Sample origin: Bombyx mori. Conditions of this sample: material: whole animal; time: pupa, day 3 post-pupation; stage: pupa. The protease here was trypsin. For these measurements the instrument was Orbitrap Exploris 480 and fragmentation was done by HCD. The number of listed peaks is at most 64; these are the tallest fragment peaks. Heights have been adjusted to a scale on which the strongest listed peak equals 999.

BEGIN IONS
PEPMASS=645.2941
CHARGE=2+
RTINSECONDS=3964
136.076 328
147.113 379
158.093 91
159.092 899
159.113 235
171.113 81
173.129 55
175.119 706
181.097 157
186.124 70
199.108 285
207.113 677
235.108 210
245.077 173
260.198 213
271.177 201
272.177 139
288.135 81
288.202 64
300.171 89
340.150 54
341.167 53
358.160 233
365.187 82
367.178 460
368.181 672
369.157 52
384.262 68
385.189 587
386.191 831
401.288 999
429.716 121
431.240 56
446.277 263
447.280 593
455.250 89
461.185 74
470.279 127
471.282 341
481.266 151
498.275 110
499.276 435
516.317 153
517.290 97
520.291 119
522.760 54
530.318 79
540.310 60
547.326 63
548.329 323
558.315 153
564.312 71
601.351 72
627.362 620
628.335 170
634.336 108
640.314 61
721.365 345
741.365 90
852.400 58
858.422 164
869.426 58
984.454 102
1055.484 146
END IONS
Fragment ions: y1 +K at 147.113, y3 +SM at 365.187, y5 +FQ at 640.314, y6 +T at 741.365, y7 +Q at 869.426, y8 +D at 984.454, y9 +A at 1055.484, b2 +SF at 235.108, y7-NH3 at 852.400, b3-H2O at 288.135, a2 at 207.113
Candidate: SFADQTFQSMK
Confidence: good, 90%
PTMs: none | Elemental formula: C56H84N14O19S | Precursor mass error: -1.7 ppm | Intensity explained: 13% | Cleavages seen: 7 of 10 | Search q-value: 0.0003 | Measured neutral mass: 1288.574 Da